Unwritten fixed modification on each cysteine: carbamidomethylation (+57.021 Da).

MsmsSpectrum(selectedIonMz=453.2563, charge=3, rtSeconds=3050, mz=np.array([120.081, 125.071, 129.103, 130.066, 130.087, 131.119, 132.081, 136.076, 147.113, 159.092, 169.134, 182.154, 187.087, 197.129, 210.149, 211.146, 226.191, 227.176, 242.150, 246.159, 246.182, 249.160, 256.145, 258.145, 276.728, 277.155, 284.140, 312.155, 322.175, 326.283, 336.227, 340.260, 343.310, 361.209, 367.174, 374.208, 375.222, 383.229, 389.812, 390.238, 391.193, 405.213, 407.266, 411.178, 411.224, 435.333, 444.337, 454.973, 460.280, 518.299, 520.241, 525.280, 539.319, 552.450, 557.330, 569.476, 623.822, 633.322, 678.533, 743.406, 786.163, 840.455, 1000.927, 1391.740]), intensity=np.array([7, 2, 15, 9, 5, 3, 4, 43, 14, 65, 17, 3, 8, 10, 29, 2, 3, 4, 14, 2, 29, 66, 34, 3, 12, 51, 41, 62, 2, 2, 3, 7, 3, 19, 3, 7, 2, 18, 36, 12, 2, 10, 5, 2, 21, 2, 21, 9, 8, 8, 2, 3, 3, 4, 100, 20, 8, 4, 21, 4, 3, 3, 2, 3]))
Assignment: LYLQPWPVDVK (0.99)
Intensity explained: 70%; Bond coverage: 9 of 10; Protein match: Ankyrin repeat and SOCS box protein 6 (ASB6, Q9NWX5); Residues: 385-395; Neutral mass: 1356.747 Da
Fragment assignments: 129.103 y1-H2O, 130.087 y1-NH3, 136.076 imm(Y), 147.113 y1, 159.092 imm(W), 169.134 int. PV-CO, 197.129 int. PV, 242.150 int. LQ, 246.182 y2, 249.160 a2, 256.145 int. PW-CO, 277.155 b2, 284.140 int. PW, 312.155 int. PVD, 361.209 y3, 390.238 b3, 405.213 int. YLQ, 411.224 int. PVDV, 460.280 y4, 518.299 b4, 525.280 int. LQPW, 539.319 y5-H2O, 557.330 y5, 743.406 y6, 840.455 y7

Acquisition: The analysed material came from Homo sapiens. For digestion, trypsin was used. Fragmentation was done with HCD.